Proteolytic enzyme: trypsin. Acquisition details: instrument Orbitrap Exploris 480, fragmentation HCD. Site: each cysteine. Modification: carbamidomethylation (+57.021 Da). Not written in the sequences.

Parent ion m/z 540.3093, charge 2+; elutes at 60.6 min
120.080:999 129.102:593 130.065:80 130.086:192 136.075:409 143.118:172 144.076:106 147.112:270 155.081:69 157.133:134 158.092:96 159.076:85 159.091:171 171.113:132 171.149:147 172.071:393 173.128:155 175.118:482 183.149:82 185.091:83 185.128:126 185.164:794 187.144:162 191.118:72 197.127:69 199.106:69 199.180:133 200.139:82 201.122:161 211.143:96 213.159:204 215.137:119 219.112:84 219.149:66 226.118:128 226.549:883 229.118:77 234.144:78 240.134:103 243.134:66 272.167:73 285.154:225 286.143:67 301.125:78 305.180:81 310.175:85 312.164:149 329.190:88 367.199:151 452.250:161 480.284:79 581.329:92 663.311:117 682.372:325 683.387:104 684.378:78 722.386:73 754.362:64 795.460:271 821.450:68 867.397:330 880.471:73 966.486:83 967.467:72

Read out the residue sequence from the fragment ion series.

At charge 2+, a precursor m/z of 540.3093 gives a neutral mass of 1078.604 Da.

y ladder from the C-terminus, baseline water + proton = 19.018:
y1 147.112: +128.094 = K
y2 310.175: +163.063 = Y
y3 367.199: +57.024 = G
y4 480.284: +113.085 = L/I
y5 581.329: +101.045 = T
y6 682.372: +101.043 = T
y7 795.460: +113.088 = L/I
From: last y ion; to: whole peptide (MH+); difference: 284.15 = a gap consistent with Q + R

b ladder as read from the N-terminus, with a proton (1.007) as the base:
b2 172.071: +171.064 = a gap consistent with G + N
b3 285.154: +113.083 = L/I

Partial sequence: <gap 171.064>LLTTLGYK. Each L may be isoleucine.

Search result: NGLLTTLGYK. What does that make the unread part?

171.064 = NG (calculated 171.064)
Whole peptide: calculated 1078.602 Da, measured 1078.604.

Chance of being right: 99%
Labelled peaks: 129.102 (y1-H2O+); 130.086 (y1-NH3+); 136.075 (imm. Y); 144.076 (a2+); 147.112 (y1+); 172.071 (b2+); 285.154 (b3+); 310.175 (y2+); 367.199 (y3+); 480.284 (y4+); 581.329 (y5+); 682.372 (y6+); 795.460 (y7+)